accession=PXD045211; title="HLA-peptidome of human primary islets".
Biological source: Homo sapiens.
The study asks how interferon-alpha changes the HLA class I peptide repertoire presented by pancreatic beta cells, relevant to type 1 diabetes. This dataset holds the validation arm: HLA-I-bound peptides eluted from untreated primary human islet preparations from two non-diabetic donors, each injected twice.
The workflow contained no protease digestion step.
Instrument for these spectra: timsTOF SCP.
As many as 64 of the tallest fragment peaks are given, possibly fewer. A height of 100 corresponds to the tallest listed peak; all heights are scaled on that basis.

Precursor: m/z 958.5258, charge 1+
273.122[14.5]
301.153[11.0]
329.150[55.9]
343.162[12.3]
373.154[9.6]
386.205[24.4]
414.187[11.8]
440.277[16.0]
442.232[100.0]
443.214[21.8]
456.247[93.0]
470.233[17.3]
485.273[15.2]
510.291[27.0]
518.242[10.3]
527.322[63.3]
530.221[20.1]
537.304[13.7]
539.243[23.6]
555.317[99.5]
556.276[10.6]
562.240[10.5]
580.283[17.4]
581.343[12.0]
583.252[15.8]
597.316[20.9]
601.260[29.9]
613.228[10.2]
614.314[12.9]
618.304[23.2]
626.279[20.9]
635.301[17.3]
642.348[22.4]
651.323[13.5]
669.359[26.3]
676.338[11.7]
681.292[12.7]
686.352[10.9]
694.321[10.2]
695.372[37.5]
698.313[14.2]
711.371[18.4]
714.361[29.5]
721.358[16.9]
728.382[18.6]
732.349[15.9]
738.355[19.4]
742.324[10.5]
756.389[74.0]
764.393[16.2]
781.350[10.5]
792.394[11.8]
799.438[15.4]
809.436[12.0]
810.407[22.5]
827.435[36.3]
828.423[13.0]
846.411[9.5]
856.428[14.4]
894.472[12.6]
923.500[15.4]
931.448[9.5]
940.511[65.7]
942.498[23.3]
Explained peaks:
  442.232 internal LNDV
  555.317 b5
  456.247 b4
  756.389 b7
  940.511 parent-H2O
  527.322 a5
  329.150 internal NDV
  827.435 b8
  669.359 b6
  386.205 y4-H2O
  618.304 y6
  810.407 b8-NH3
  732.349 y7
  799.438 a8
  485.273 y5-H2O
  273.122 internal NSA
  537.304 b5-H2O
  828.423 y8-NH3
  343.162 internal LND
  301.153 internal VNS
Proposed peptide: ILNDVNSAL
Certainty: 0.95
Other possibilities: none in contention
Mods: none; Formula: C41H71N11O15; Calculated mass: 957.5131 Da; Matched intensity: 53%; Bond coverage: 7 of 8; Source protein: Conserved oligomeric Golgi complex subunit 3 (COG3, Q96JB2); Protein positions: 144-152; Taxon: Homo sapiens; Stretches of unproven order: none